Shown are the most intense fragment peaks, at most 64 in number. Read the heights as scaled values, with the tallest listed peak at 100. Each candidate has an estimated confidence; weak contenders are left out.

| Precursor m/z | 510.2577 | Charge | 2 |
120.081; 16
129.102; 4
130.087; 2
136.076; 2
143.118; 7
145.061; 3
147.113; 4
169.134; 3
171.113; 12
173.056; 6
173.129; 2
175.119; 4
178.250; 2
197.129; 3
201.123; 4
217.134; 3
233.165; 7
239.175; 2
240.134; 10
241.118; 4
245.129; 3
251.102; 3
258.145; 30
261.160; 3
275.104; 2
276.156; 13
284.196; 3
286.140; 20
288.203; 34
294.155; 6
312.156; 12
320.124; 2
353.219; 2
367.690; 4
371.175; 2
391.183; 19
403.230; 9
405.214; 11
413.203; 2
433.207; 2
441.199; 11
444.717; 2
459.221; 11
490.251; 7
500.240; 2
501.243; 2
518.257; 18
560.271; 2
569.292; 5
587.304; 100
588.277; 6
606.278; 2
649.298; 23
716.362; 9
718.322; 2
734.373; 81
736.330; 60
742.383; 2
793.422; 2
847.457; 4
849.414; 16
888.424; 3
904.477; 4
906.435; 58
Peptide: N(deam)GIFPVDEK (confidence 0.99)
Share of listed intensity explained: 59%
Bonds covered: 8 of 8
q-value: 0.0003
Precursor neutral mass: 1018.501 Da
Labelled peaks:
147.113  y(1)+ +K
276.156  y(2)+ +E
391.183  y(3)+ +D
490.251  y(4)+ +V
587.304  y(5)+ +P
294.155  y(5)++
734.373  y(6)+ +F
367.690  y(6)++
847.457  y(7)+ +I
904.477  y(8)+ +G
173.056  b(2)+ +N(deam)G
286.140  b(3)+ +I
433.207  b(4)+ +F
129.102  y(1)-H2O+
130.087  y(1)-NH3+
569.292  y(5)-H2O+
716.362  y(6)-H2O+
145.061  a(2)+
258.145  a(3)+
405.214  a(4)+
143.118  int GI-CO
169.134  int PV-CO
171.113  int GI
197.129  int PV
217.134  int FP-CO
233.165  int IF-CO
245.129  int FP
261.160  int IF
312.156  int PVD
441.199  int PVDE
459.221  int FPVD
120.081  immonium F

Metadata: Biological source: Moorella thermoacetica ATCC 39073. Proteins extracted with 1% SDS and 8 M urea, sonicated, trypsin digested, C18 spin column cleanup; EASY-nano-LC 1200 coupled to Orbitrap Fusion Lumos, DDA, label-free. The sample: strain: ATCC 39073. Peptides were produced with trypsin as the protease. Spectra from Orbitrap Fusion Lumos, fragmentation method HCD.